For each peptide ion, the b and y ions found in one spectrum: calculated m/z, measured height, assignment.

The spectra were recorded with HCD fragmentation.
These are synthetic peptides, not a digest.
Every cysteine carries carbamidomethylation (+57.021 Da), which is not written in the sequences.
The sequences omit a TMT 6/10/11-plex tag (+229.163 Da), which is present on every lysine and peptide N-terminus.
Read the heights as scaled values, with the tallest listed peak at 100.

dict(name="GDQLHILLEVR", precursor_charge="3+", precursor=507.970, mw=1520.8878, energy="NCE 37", msms={175.119: (52, "y1"), 274.187: (43, "y2"), 287.192: (1, "b1"), 390.714: (58, "b5²⁺"), 402.219: (25, "b2"), 403.230: (8, "y3"), 440.274: (8, "y7²⁺"), 447.256: (13, "b6²⁺"), 503.798: (9, "b7²⁺"), 516.314: (21, "y4"), 530.277: (67, "b3"), 618.359: (1, "y10²⁺"), 624.861: (2, "b9²⁺"), 629.398: (73, "y5"), 643.361: (100, "b4"), 674.395: (6, "b10²⁺"), 742.482: (59, "y6"), 780.420: (9, "b5"), 879.541: (15, "y7")})

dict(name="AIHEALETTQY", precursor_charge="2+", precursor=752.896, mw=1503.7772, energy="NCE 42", msms={182.081: (8, "y1"), 301.207: (34, "b1"), 310.140: (1, "y2"), 376.219: (100, "b5²⁺"), 414.291: (76, "b2"), 432.761: (9, "b6²⁺"), 497.282: (6, "b7²⁺"), 551.350: (55, "b3"), 680.393: (51, "b4"), 751.430: (36, "b5"), 864.514: (10, "b6"), 993.557: (5, "b7")})

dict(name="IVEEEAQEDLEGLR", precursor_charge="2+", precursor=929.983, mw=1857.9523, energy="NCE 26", msms={343.254: (100, "b1"), 345.224: (67, "y3"), 442.323: (33, "b2"), 571.365: (33, "b3"), 587.351: (100, "y5"), 1272.616: (33, "b9")})

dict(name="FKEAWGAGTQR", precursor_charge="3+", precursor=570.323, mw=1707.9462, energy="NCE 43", msms={175.119: (100, "y1"), 303.178: (14, "y2"), 367.752: (13, "b2²⁺"), 377.239: (25, "b1"), 404.225: (5, "y3"), 432.273: (64, "b3²⁺"), 461.247: (13, "y4"), 467.792: (32, "b4²⁺"), 532.284: (10, "y5"), 560.831: (12, "b5²⁺"), 589.342: (45, "b6²⁺"), 624.861: (12, "b7²⁺"), 653.371: (15, "b8²⁺"), 666.865: (5, "y10²⁺"), 703.895: (2, "b9²⁺"), 734.497: (2, "b2"), 767.925: (6, "b10²⁺"), 775.385: (16, "y7"), 846.422: (17, "y8"), 863.539: (3, "b3"), 934.576: (3, "b4"), 975.464: (7, "y9")})

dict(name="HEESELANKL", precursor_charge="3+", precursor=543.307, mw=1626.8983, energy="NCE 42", msms={132.102: (11, "y1"), 184.118: (6, "b1²⁺"), 248.639: (21, "b2²⁺"), 313.161: (65, "b3²⁺"), 356.677: (69, "b4²⁺"), 367.229: (82, "b1"), 421.198: (51, "b5²⁺"), 477.740: (6, "b6²⁺"), 489.360: (52, "y2"), 496.272: (56, "b2"), 603.403: (80, "y3"), 625.314: (65, "b3"), 674.440: (77, "y4"), 712.346: (48, "b4"), 787.524: (14, "y5"), 841.389: (100, "b5"), 916.567: (2, "y6"), 954.473: (8, "b6"), 1025.510: (2, "b7")})

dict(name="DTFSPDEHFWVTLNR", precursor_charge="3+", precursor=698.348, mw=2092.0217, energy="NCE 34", msms={175.119: (21, "y1"), 289.162: (7, "y2"), 345.197: (11, "b1"), 402.246: (9, "y3"), 446.245: (12, "b2"), 468.259: (1, "y7²⁺"), 503.294: (41, "y4"), 536.788: (19, "y8²⁺"), 579.767: (98, "b8²⁺"), 593.313: (22, "b3"), 601.309: (10, "y9²⁺"), 602.362: (55, "y5"), 653.301: (31, "b9²⁺"), 680.345: (54, "b4"), 707.349: (5, "y11²⁺"), 746.341: (7, "b10²⁺"), 750.865: (2, "y12²⁺"), 788.441: (100, "y6"), 795.875: (5, "b11²⁺"), 892.425: (55, "b6"), 935.510: (59, "y7"), 1021.468: (54, "b7"), 1072.569: (6, "y8"), 1158.526: (2, "b8"), 1201.611: (1, "y9")})

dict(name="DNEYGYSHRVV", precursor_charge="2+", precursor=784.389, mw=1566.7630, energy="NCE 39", msms={345.197: (100, "b1"), 373.256: (23, "y3"), 459.240: (32, "b2"), 510.315: (26, "y4"), 588.283: (91, "b3"), 597.347: (16, "y5"), 598.265: (9, "b8²⁺"), 676.315: (38, "b9²⁺"), 751.346: (40, "b4"), 808.367: (89, "b5"), 817.432: (25, "y7"), 971.431: (60, "b6"), 980.495: (45, "y8"), 1058.463: (56, "b7"), 1109.537: (12, "y9"), 1195.522: (18, "b8"), 1223.580: (53, "y10")})

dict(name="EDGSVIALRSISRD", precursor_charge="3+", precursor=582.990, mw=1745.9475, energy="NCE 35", msms={474.240: (25, "b2"), 618.293: (50, "b4"), 637.365: (75, "y12²⁺"), 717.362: (100, "b5"), 830.446: (25, "b6"), 901.483: (25, "b7")})